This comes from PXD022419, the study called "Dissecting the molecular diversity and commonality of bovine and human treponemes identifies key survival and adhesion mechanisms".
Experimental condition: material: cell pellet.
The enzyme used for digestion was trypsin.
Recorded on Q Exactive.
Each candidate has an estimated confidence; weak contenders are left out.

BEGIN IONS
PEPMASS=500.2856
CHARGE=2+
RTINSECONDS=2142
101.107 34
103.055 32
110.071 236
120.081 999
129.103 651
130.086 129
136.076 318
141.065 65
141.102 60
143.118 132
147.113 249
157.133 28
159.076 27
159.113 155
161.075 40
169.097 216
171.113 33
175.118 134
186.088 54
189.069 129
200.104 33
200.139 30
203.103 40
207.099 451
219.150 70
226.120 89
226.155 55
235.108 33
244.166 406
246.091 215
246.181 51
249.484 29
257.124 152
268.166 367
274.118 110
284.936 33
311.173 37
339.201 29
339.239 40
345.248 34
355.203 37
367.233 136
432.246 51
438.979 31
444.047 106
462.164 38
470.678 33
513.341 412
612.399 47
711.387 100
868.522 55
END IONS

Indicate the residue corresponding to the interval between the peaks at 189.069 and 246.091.
Between the peaks lies a gap of 57.022, matching glycine (G), for which the residue mass is 57.021.

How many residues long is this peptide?
Residues: 11.

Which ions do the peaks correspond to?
{"147.11": "y1", "246.18": "y2", "345.25": "y3", "513.34": "y5", "868.52": "y10", "189.07": "b2", "246.09": "b3", "129.10": "y1-18", "130.09": "y1-17", "161.08": "a2", "101.11": "immonium K"}

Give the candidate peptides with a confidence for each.
  MGGAAVPAVVK: secure